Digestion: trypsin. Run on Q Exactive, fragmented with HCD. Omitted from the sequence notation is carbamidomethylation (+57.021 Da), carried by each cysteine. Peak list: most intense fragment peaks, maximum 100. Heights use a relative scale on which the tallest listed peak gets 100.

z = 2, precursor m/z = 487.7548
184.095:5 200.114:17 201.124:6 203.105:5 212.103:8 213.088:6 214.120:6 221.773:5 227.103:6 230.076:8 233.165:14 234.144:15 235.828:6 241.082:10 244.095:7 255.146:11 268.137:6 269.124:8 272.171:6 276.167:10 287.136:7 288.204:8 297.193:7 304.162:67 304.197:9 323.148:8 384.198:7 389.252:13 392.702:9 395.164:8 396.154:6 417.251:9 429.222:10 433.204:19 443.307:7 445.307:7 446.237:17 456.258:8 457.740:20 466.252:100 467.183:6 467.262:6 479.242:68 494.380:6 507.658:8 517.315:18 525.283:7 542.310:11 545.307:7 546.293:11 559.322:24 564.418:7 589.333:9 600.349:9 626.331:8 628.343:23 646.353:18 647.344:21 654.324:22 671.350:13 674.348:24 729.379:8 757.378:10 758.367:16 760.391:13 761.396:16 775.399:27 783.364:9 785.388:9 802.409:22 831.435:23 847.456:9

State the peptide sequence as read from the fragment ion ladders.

For the precursor at m/z 487.7548 in charge state 2+, the neutral mass is 973.495 Da.

Stepping through the y ions from the C-terminus, beginning from water plus a proton (19.018):
y2 304.162: +285.144 = a gap that could be E + R, or V + W
y3 433.204: +129.042 = E
y4 546.293: +113.089 = L/I
y5 647.344: +101.051 = T
y6 775.399: +128.055 = Q
Difference between MH+ and the last y ion: 199.10 = a gap that could be A + Q

b-ion ladder, read starting at the N-terminus, from a single proton (1.007):
b ion 200.114: +199.107 = a gap that could be A + Q
b ion 429.222: +229.108 = a gap that could be Q + T
b ion 542.310: +113.088 = L/I
b ion 671.350: +129.040 = E
Between the last b ion and the whole peptide (MH+ - H2O): 285.14 = a gap that could be E + R, or V + W

Together the steps give {199.107}QTLE{285.144}, with each open stretch written as its mass. Read L as L or I.

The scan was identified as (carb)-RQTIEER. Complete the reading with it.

(carb)-R accounts for the 199.107 gap (calc. 199.107).
ER accounts for the 285.144 gap (calc. 285.144).
Total: 973.494 Da calculated, 973.495 Da from the precursor.

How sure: fairly high, 90%
Fragment assignments: y2 at 304.162 | y3 at 433.204 | y4 at 546.293 | y5 at 647.344 | y6 at 775.399 | b1 at 200.114 | b3 at 429.222 | b4 at 542.310 | b5 at 671.350 | y2-NH3 at 287.136 | y6-H2O at 757.378 | y6-NH3 at 758.367 | b4-NH3 at 525.283 | b5-NH3 at 654.324 | b6-NH3 at 783.364 | p-NH3++ at 479.242